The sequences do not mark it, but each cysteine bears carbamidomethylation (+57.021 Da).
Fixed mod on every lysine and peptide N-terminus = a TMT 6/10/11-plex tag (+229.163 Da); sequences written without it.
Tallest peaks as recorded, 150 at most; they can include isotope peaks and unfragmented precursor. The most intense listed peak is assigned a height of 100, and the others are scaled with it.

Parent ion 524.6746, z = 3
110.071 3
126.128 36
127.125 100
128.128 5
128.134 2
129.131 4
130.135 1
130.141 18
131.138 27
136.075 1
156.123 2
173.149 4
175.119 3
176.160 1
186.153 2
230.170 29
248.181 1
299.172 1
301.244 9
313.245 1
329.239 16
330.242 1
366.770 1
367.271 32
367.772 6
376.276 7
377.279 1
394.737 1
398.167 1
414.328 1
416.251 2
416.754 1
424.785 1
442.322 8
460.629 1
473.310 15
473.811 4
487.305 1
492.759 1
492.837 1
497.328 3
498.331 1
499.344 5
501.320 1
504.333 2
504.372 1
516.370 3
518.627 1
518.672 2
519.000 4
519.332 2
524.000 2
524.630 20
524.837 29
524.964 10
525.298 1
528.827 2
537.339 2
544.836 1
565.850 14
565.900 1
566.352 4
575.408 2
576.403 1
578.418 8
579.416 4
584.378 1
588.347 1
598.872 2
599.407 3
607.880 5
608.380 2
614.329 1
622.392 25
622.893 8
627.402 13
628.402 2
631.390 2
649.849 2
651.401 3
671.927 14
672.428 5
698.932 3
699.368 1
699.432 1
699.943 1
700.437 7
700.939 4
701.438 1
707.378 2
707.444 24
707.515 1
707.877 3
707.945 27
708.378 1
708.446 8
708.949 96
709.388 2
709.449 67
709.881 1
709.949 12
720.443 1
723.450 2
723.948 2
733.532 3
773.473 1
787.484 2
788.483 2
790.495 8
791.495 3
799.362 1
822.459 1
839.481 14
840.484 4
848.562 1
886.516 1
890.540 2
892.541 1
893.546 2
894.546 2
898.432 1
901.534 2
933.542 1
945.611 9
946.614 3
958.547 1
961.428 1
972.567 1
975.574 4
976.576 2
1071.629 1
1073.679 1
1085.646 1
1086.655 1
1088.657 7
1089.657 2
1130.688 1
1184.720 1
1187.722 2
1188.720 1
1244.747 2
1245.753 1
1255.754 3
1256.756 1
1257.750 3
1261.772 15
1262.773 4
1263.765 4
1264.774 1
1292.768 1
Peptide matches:
  VLGQPDKK	0.99
Elemental formula: C63[13C]12H129N14[15N]3O18
Precursor mass error: +0.3 ppm
Share of listed intensity explained: 47%
Cleavages seen: 7 of 7
Protein: Glucose-6-phosphatase catalytic subunit 1 (G6PC1, Q19KA1)
Protein positions: 348-355
Taxon: Felis catus
Observed mass: 1571.002 Da
Labelled peaks: tag reporter = 127.13, tag reporter = 126.13, y2²⁺ = 367.27, cleaved tag = 230.17, tag reporter = 131.14, y7²⁺ = 622.39, tag reporter = 130.14, b1 = 329.24, y4²⁺ = 473.31, y6²⁺ = 565.85, b6 = 839.48, b4 = 627.40, a1 = 301.24, y4 = 945.61, b2 = 442.32, y7²⁺ iso1 = 622.89, y1 = 376.28, y2²⁺ iso1 = 367.77, b3 = 499.34, tag reporter = 128.13, y6²⁺ iso1 = 566.35, precursor-NH3³⁺ = 519.00, y4²⁺ iso1 = 473.81, b6 iso1 = 840.48, tag reporter = 129.13, a4 = 599.41, y2 = 733.53, y4 iso1 = 946.61, tag reporter = 128.13, y5²⁺ = 537.34, precursor-NH3³⁺ iso1 = 519.33, b7²⁺ = 598.87, precursor-H2O³⁺ = 518.67, b4 iso1 = 628.40, y5-NH3²⁺ = 528.83, b1 iso1 = 330.24, int(GQPD) = 398.17, y3 = 848.56, y6 = 1130.69, int(LGQ) = 299.17, tag reporter = 130.14, y5 = 1073.68, y1 iso1 = 377.28, a2 = 414.33, y3²⁺ = 424.79, b6-NH3 = 822.46

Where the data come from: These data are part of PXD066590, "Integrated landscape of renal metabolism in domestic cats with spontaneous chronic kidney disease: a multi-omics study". The biological material was derived from Felis catus. The sample: material: kidney medulla. The enzyme used for digestion was trypsin. Analysis was carried out on Orbitrap Fusion Lumos.